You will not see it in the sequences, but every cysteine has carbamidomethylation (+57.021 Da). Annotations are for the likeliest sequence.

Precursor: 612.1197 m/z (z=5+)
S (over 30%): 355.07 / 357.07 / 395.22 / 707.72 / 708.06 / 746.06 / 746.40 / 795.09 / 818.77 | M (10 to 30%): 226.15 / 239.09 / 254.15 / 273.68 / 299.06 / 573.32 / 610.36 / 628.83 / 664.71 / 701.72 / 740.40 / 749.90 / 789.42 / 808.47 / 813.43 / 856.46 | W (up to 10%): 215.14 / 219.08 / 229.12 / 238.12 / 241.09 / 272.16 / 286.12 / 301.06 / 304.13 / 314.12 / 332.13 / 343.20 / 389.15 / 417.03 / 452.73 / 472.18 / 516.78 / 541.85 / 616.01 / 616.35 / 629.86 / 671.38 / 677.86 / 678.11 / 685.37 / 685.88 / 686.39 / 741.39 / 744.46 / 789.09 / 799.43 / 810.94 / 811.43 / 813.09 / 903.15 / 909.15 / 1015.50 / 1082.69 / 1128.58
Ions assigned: y4 2+ (273.68), y6 2+ (395.22), y7 2+ (452.73), y8 2+ (516.78), y9 2+ (573.32), y10 2+ (629.86), y13 2+ (808.47), y15 3+ (610.36), y16 3+ (664.71), y17 3+ (707.72), y18 3+ (746.06), y19 3+ (795.09), y20 3+ (818.77), y21 3+ (856.46), y23 3+ (909.15), b3 (332.13), b4 (389.15), b3-H2O (314.12), b5-H2O (472.18), a3 (304.13), int. TL (215.14), int. SM (219.08), int. GTL-H2O (254.15), int. GTL (272.16), int. GTLA (343.20), y17 3+ iso1 (708.06), y18 3+ iso1 (746.40)
Assignment: [Acetyl]-ASMGTLAFDEYGRPFLIIKDQDRKSR [very strong]
Modified residues: acetylation on the N-terminus; Chemical formula: C135H214N38O41S; Monoisotopic mass: 3055.5549 Da; Matched intensity: 64%; Bonds covered: 16 of 25; From protein: T-complex protein 1 subunit epsilon (CCT5, P48643); Organism: Homo sapiens; Order not shown by the fragments: A1-M3, G12-R13, P14-L16, Q21-D22, R23-R26

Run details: The biological source of the sample is Homo sapiens. Conditions of this sample: clinical group: rheumatoid arthritis; material: CD14+ monocytes; method: LC-MS/MS Q Exactive. Enzymatic digestion was performed using trypsin. The data were collected using HCD fragmentation.